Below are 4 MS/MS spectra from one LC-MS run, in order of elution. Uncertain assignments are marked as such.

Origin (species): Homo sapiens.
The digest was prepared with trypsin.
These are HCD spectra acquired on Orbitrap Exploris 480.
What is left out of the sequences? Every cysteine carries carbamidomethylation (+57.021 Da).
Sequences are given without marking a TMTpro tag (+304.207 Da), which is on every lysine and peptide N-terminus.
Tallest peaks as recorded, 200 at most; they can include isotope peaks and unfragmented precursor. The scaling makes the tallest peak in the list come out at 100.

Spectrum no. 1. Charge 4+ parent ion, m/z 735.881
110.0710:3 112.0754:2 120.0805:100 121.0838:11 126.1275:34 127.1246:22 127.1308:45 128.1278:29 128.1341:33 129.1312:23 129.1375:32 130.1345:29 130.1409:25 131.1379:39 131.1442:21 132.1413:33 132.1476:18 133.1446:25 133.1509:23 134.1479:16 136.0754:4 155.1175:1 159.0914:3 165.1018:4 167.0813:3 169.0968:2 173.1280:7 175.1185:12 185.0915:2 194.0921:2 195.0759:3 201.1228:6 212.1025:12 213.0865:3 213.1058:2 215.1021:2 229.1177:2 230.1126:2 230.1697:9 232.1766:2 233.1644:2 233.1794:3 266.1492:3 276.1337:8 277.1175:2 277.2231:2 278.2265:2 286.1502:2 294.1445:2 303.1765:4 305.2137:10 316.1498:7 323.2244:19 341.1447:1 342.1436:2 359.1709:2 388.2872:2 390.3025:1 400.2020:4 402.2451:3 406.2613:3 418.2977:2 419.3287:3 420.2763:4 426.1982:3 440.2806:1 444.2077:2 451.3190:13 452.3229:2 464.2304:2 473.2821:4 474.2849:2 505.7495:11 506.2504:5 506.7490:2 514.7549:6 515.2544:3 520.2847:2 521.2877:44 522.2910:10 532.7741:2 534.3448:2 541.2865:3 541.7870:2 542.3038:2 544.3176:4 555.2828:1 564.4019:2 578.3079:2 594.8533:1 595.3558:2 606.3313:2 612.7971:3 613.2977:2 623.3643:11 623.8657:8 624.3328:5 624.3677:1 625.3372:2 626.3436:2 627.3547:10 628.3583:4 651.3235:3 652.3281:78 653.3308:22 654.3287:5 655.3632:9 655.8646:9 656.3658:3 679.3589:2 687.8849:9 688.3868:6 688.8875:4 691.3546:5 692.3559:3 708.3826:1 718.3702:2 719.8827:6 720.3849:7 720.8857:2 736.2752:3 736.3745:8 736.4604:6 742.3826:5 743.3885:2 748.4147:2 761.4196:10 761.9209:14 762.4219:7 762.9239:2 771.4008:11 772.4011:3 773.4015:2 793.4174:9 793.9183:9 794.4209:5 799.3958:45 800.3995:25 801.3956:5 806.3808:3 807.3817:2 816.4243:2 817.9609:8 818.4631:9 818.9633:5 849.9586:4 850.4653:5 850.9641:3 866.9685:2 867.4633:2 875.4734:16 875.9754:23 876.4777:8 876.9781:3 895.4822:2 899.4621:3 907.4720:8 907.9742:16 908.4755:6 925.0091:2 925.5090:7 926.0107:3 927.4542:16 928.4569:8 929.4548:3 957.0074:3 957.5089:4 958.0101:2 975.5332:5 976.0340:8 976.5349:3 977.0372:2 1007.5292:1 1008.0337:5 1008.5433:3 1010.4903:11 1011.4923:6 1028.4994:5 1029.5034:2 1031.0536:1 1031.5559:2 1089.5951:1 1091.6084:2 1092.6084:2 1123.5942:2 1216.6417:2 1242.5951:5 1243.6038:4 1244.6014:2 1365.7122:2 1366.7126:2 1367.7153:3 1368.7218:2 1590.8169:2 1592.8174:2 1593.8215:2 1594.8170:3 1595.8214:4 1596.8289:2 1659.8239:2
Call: no reliable match

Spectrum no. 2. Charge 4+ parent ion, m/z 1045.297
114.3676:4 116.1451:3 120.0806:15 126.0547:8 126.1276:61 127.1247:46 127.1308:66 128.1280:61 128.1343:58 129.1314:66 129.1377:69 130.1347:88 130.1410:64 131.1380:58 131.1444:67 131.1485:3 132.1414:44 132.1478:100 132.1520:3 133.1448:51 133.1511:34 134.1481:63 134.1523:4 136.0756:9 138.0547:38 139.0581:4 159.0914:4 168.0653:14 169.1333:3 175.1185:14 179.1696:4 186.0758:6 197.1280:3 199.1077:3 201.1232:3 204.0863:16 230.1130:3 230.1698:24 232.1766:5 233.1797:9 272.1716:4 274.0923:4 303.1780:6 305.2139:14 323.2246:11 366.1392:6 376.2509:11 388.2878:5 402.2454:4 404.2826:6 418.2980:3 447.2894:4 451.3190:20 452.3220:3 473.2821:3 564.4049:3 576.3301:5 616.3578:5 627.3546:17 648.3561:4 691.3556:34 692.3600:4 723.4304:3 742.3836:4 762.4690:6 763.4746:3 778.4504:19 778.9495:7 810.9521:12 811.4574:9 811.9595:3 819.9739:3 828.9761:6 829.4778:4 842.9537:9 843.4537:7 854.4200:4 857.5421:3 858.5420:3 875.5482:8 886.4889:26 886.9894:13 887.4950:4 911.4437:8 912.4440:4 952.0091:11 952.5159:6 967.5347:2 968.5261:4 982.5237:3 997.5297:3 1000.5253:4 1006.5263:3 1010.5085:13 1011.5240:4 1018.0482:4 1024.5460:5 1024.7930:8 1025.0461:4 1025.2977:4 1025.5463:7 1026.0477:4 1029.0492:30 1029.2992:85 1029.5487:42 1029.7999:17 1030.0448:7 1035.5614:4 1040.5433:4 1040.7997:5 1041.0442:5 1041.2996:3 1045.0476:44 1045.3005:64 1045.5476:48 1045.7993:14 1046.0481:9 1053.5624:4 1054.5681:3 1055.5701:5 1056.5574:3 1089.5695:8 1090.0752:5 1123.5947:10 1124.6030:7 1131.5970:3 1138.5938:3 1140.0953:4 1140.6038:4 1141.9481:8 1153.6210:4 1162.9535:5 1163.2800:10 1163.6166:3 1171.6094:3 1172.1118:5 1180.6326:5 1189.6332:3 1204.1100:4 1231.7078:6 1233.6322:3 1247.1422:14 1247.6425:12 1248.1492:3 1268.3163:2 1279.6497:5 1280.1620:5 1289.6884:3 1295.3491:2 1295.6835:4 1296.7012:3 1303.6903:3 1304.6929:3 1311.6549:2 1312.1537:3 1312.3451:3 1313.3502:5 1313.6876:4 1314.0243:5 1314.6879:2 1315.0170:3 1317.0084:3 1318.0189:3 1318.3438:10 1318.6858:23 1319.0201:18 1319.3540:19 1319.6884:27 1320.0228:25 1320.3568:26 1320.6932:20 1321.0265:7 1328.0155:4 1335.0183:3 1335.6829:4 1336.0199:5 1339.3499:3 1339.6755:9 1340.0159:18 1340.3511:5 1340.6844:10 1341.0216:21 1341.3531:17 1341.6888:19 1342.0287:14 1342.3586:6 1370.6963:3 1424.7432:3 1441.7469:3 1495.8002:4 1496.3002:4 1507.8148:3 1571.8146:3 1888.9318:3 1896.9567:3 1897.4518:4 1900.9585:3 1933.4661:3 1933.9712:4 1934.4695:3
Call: AAEDYGVIKTDMFQTVDLFEGKDM[Oxidation]AAVQR selected as M+1
Conf.: 99%
Lower-ranked matches: nothing close
Explained peaks: tag reporter (132.1478), tag reporter (130.1347), prec-CH4SO^4 iso1 (1029.2992), tag reporter (129.1377), tag reporter (131.1444), tag reporter (127.1308), tag reporter (129.1314), prec^4 iso1 (1045.3005), tag reporter (130.1410), tag reporter (134.1481), tag reporter (126.1276), tag reporter (128.1280), tag reporter (128.1343), tag reporter (131.1380), tag reporter (133.1448), prec^4 iso2 (1045.5476), tag reporter (127.1247), prec^4 (1045.0476), tag reporter (132.1414), prec-CH4SO^4 iso2 (1029.5487), tag reporter (133.1511), b_4 (691.3556), prec-CH4SO^4 (1029.0492), b_11^2 (886.4889), b_9^2 (778.4504), y_6-CH4SO (627.3546), prec-CH4SO^4 iso3 (1029.7999), Imm-F (120.0806), y_1 (175.1185), tag ion (305.2139), b_17^2 (1247.1422), prec^4 iso3 (1045.7993), b_7 (1010.5085), b_11^2 iso1 (886.9894), b_17^2 iso1 (1247.6425), y_12-CH4SO^2 (810.9521), b_1 (376.2509), b_12^2 (952.0091), b_23^3 iso1 (1163.2800), b_8 (1123.5947), y_12^2 (842.9537), Imm-Y (136.0756), y_12-CH4SO^2 iso1 (811.4574), b_6 (911.4437), b_14^2 (1089.5695), b_9^2 iso1 (778.9495), b_13^2 (1025.5463), y_12^2 iso1 (843.4537), b_8 iso1 (1124.6030), b_12^2 iso1 (952.5159), y_2 (303.1780), y_9-CH4SO (1231.7078), internal-IKTD (762.4690), b_10^2 (828.9761), b_23^3 (1162.9535), b_14^2 iso1 (1090.0752), prec-NH3^4 (1040.7997), b_3 (576.3301), y_20-CH4SO^2 (1279.6497), b_16-H2O^2 (1180.6326), y_20-CH4SO^2 iso1 (1280.1620), y_9-CH4SO^2 (616.3578), prec-NH3^4 iso1 (1041.0442), b_13^2 iso1 (1026.0477), b_2 (447.2894), y_3 (402.2454), b_5 (854.4200), b_4 iso1 (692.3600), b_15^2 iso1 (1140.6038), y_15-CH4SO^2 (968.5261), b_11^2 iso2 (887.4950), y_7-CH4SO (742.3836), b_10^2 iso1 (829.4778), y_9^2 (648.3561), prec-H2O^4 (1040.5433), b_6 iso1 (912.4440), y_15^2 (1000.5253), tag reporter (134.1523), b_15^2 (1140.0953), y_12-CH4SO^2 iso2 (811.9595), tag reporter (132.1520), y_4 (473.2821), b_17^2 iso2 (1248.1492), b_23^3 iso2 (1163.6166), b_28^3 (1335.0183), b_16^2 (1189.6332), y_20^2 iso1 (1312.1537), b_10-H2O^2 (819.9739), tag reporter (131.1485), y_22^3 (1056.5574), y_10 (1424.7432), y_11-CH4SO (1507.8148), b_18^2 (1303.6903), prec-NH3^4 iso2 (1041.2996), internal-IKTD iso1 (763.4746), y_11 (1571.8146), b_20^2 (1441.7469), y_20^2 (1311.6549)

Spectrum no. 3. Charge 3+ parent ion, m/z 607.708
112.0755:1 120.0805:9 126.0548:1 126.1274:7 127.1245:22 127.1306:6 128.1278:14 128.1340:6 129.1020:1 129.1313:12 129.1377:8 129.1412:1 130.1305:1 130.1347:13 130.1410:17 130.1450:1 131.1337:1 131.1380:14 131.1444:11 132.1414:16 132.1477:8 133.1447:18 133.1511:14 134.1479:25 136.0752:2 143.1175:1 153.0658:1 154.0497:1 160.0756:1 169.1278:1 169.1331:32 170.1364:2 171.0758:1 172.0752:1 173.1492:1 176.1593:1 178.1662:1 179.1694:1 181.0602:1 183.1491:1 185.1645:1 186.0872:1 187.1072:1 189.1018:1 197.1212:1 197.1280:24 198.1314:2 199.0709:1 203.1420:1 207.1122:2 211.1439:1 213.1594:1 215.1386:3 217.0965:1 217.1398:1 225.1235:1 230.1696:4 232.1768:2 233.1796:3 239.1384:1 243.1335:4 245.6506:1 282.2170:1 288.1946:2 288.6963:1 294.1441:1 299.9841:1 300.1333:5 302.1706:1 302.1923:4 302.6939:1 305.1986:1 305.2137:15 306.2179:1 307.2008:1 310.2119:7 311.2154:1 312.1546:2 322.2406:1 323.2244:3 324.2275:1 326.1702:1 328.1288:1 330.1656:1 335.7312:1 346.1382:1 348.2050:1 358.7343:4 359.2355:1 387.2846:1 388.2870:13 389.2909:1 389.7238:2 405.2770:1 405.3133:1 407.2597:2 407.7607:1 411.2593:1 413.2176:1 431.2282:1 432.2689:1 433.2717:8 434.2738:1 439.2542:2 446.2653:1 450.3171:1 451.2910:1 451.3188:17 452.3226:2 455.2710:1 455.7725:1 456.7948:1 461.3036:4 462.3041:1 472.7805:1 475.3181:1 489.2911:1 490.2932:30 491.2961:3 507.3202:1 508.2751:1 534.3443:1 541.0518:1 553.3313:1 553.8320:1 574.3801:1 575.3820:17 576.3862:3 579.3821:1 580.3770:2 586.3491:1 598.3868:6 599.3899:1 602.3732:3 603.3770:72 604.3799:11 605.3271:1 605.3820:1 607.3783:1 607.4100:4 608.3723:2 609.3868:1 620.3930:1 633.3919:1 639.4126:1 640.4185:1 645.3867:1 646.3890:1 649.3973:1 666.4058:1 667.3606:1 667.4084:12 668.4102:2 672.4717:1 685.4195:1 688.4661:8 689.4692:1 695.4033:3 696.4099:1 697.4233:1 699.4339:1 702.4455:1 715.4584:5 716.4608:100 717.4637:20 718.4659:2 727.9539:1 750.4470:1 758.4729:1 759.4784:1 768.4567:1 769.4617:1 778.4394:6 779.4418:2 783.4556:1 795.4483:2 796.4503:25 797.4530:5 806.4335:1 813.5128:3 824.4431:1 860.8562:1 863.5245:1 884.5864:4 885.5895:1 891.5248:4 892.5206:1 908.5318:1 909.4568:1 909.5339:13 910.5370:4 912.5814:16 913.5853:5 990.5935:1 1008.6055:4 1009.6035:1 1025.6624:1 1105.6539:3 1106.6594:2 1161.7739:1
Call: QGLLPVLES[Dehydrated]FK
Conf.: 90%
Lower-ranked matches: nothing close
Explained peaks: b_4 (716.4608), b_3 (603.3770), internal-PV-CO (169.1331), b_2 (490.2932), tag reporter (134.1479), y_4 (796.4503), internal-PV (197.1280), tag reporter (127.1245), b_4 iso1 (717.4637), tag reporter (133.1447), y_1 (451.3188), a_3 (575.3820), tag reporter (130.1410), tag reporter (132.1414), b_6 (912.5814), tag ion (305.2137), tag reporter (128.1278), tag reporter (131.1380), tag reporter (133.1511), tag reporter (130.1347), y_5 (909.5339), tag reporter (129.1313), y_3 (667.4084), tag reporter (131.1444), b_3 iso1 (604.3799), Imm-F (120.0805), b_1 (433.2717), tag reporter (132.1477), a_4 (688.4661), tag reporter (129.1377), internal-LPV (310.2119), tag reporter (126.1274), tag reporter (127.1306), tag reporter (128.1340), y_2 (598.3868), y_4-H2O (778.4394), y_4 iso1 (797.4530), b_6 iso1 (913.5853), internal-LE (243.1335), y_5-H2O (891.5248), a_6 (884.5864), y_5 iso1 (910.5370), y_6 (1008.6055), y_7 (1105.6539), b_2 iso1 (491.2961), b_5 (813.5128), a_3 iso1 (576.3862), internal-LE-CO (215.1386), internal-PVLE (439.2542), y_3 iso1 (668.4102), internal-PV iso1 (198.1314), y_1 iso1 (452.3226), y_7 iso1 (1106.6594), internal-LES[Dehydrated] (312.1546), y_4-H2O^2 (389.7238), y_2-H2O (580.3770), y_4-H2O iso1 (779.4418), internal-PV-CO iso1 (170.1364), b_4 iso2 (718.4659), y_2 iso1 (599.3899), y_7^2 (553.3313), a_4 iso1 (689.4692), a_6 iso1 (885.5895), internal-S[Dehydrated]F-CO (189.1018), internal-LP (211.1439), y_5^2 (455.2710), y_5-H2O iso1 (892.5206), internal-LP-CO (183.1491), tag ion iso1 (306.2179), y_5-H2O^2 (446.2653), a_1 (405.2770), b_3 iso2 (605.3820), internal-S[Dehydrated]F (217.0965), internal-LPV iso1 (311.2154), internal-VL-CO (185.1645), y_3-H2O (649.3973), y_7^2 iso1 (553.8320), b_7 (1025.6624), y_6 iso1 (1009.6035), b_4-NH3 (699.4339), internal-ES[Dehydrated]-CO (171.0758), b_1 iso1 (434.2738), tag reporter (130.1305), tag reporter (131.1337), internal-PVLES[Dehydrated] (508.2751), internal-ES[Dehydrated] (199.0709), internal-VL (213.1594), internal-LLP (324.2275), y_6-H2O (990.5935), tag reporter (130.1450), internal-ES[Dehydrated]F-H2O (328.1288), internal-LES[Dehydrated]-H2O (294.1441), b_3-NH3 (586.3491), y_5^2 iso1 (455.7725), tag reporter (129.1412), internal-LE-H2O (225.1235), internal-ES[Dehydrated]F (346.1382), internal-ES[Dehydrated]-H2O (181.0602)

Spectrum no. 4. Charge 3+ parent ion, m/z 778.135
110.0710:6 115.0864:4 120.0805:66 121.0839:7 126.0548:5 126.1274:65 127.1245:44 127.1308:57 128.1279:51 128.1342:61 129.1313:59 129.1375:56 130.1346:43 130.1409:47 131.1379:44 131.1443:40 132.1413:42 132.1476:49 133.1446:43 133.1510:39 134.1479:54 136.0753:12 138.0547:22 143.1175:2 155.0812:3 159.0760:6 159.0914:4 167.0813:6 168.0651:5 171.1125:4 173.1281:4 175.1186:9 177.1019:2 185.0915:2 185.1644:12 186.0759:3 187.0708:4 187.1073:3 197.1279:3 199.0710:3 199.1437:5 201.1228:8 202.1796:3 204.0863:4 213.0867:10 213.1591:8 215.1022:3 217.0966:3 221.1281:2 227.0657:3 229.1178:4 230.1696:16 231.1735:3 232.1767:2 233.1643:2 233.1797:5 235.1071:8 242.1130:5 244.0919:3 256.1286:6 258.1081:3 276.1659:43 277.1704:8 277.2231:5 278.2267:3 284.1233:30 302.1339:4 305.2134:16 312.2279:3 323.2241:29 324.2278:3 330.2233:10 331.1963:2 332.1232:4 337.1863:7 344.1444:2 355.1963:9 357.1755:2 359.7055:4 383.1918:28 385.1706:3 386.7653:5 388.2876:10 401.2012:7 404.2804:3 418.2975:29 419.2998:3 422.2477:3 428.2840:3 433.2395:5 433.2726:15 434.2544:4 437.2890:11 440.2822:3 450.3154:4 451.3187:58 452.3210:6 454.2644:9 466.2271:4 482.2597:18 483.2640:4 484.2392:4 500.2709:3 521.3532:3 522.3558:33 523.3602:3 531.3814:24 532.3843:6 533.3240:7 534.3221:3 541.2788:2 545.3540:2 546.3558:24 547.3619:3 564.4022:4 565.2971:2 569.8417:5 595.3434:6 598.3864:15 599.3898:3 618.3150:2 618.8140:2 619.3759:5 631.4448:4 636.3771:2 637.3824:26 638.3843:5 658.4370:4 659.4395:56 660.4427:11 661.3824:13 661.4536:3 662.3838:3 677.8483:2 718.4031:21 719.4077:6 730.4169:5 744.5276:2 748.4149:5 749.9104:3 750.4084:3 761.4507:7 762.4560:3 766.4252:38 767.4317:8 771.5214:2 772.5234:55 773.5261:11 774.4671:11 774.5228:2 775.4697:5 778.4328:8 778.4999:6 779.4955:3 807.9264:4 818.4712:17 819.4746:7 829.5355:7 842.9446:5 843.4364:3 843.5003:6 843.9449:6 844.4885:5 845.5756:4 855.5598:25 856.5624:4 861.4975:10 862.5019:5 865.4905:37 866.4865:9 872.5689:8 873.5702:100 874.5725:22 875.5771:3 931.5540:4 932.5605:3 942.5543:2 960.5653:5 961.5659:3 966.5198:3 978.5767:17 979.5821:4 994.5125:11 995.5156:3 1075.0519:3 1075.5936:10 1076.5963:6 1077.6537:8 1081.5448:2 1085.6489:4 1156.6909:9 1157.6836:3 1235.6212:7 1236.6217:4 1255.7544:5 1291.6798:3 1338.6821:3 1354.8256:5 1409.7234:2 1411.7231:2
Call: QLLLTPN[Deamidated]AVVIVEDAK
Conf.: 95%
Lower-ranked matches: nothing close
Explained peaks: b_5 (873.5702), tag reporter (126.1274), tag reporter (128.1342), tag reporter (129.1313), y_1 (451.3187), tag reporter (127.1308), tag reporter (129.1375), b_3 (659.4395), b_4 (772.5234), tag reporter (134.1479), tag reporter (128.1279), tag reporter (132.1476), tag reporter (130.1409), tag reporter (131.1379), tag reporter (127.1245), tag reporter (130.1346), tag reporter (133.1446), tag reporter (132.1413), tag reporter (131.1443), tag reporter (133.1510), y_4 (766.4252), y_5 (865.4905), y_2 (522.3558), internal-PN[Deamidated]A (284.1233), internal-PN[Deamidated]AV (383.1918), y_3 (637.3824), b_5-H2O (855.5598), b_2 (546.3558), b_5 iso1 (874.5725), internal-PN[Deamidated]AVV (482.2597), y_6 (978.5767), tag ion (305.2134), b_1 (433.2726), internal-VI-CO (185.1644), b_3 iso1 (660.4427), b_4 iso1 (773.5261), internal-PN[Deamidated] (213.0867), b_8 (1156.6909), y_5 iso1 (866.4865), internal-VI (213.1591), y_7 (1077.6537), y_4 iso1 (767.4317), internal-VE-CO (201.1228), internal-N[Deamidated]A-CO (159.0760), y_1 iso1 (452.3210), internal-PN[Deamidated]AVVI (595.3434), y_6-H2O (960.5653), y_4-H2O (748.4149), y_3-H2O (619.3759), y_11^2 (730.4169), b_9 (1255.7544), internal-VV (199.1437), b_10 (1354.8256), y_3 iso1 (638.3843), internal-VE (229.1178), a_3 (631.4448), internal-N[Deamidated]A (187.0708), b_5-H2O iso1 (856.5624), a_5 (845.5756), y_6 iso1 (979.5821), internal-AV (171.1125), internal-PN[Deamidated]AVV iso1 (483.2640), b_7 (1085.6489), b_2 iso1 (547.3619), y_2 iso1 (523.3602), internal-VVI (312.2279), internal-TPN[Deamidated]A (385.1706), b_5 iso2 (875.5771), y_6-H2O iso1 (961.5659), a_4 (744.5276), b_4 iso2 (774.5228), internal-VED (344.1444), internal-AV-CO (143.1175), internal-PN[Deamidated]-CO (185.0915)